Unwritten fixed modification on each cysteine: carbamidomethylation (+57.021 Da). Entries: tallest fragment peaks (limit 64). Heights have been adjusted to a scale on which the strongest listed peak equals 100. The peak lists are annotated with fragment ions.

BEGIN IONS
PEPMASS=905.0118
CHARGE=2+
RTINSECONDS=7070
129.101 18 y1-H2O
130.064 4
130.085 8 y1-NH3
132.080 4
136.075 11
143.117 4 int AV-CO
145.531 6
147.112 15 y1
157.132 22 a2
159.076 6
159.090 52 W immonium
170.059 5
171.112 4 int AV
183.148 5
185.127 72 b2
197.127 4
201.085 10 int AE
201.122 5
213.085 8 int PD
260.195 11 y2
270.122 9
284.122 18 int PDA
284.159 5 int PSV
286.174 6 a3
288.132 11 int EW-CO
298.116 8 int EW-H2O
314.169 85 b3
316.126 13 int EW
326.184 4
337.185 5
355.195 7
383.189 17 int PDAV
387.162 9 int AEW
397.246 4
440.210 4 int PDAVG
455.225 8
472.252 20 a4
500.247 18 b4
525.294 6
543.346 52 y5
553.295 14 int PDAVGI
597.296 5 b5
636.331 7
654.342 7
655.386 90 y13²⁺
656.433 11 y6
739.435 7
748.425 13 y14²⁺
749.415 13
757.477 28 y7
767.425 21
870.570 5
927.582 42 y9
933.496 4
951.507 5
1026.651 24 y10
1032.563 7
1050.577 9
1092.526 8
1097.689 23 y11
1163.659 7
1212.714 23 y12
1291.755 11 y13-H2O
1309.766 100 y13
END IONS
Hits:
1. IAEWPDAVGITLPSVIK [almost certain, 99%]
Chemical formula: C85H137N19O24; Error: +0.4 ppm; Intensity explained: 82%; Bonds covered: 12 of 16; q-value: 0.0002; Measured neutral mass: 1808.009 Da

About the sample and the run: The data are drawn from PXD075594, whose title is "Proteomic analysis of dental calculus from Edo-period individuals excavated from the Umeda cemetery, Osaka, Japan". Conditions of this sample: organism: Homo sapiens; material: dental calculus (archaeological). Protease: trypsin. The fragmentation method was HCD, and the measurements were made on Q Exactive Plus.